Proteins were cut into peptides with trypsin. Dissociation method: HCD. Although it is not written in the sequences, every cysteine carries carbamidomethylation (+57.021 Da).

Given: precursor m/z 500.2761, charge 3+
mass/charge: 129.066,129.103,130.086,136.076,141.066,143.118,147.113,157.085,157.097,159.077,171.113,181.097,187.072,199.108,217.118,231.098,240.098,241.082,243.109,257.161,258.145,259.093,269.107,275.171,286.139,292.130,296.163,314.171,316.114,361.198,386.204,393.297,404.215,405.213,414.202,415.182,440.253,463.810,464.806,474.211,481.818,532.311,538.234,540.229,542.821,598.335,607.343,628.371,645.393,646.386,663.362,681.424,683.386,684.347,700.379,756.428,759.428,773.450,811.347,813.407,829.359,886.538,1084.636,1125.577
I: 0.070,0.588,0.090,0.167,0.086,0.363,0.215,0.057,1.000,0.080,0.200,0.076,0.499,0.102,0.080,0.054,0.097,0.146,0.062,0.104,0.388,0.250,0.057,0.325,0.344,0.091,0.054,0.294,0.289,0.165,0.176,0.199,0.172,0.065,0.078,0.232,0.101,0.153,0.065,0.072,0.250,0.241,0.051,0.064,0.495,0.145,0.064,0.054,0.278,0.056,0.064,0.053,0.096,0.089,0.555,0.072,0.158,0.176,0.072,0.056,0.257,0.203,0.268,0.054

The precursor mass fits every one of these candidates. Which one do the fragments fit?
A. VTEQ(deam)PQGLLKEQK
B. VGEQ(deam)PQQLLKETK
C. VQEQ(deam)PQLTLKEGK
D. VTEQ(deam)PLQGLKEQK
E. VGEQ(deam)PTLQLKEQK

The answer is E.

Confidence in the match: very strong
Matched peaks:
a2	129.103
y1-17	130.086
y1	147.113
b2	157.097
int GE-28	159.077
int PT-28	171.113
int PT-18	181.097
int GE	187.072
int PT	199.108
int EQ(deam)-28	231.098
int EQ(deam)-18	241.082
y2-18	257.161
a3	258.145
int EQ(deam)	259.093
y2	275.171
b3	286.139
int GEQ(deam)	316.114
y3-18	386.204
y3	404.215
b4	415.182
int PTLQ	440.253
y4	532.311
y9^2	542.821
y10-18^2	598.335
y10^2	607.343
y5-17	628.371
y5	645.393
y12^2	700.379
y6-17	756.428
y6	773.450
y7	886.538
y9	1084.636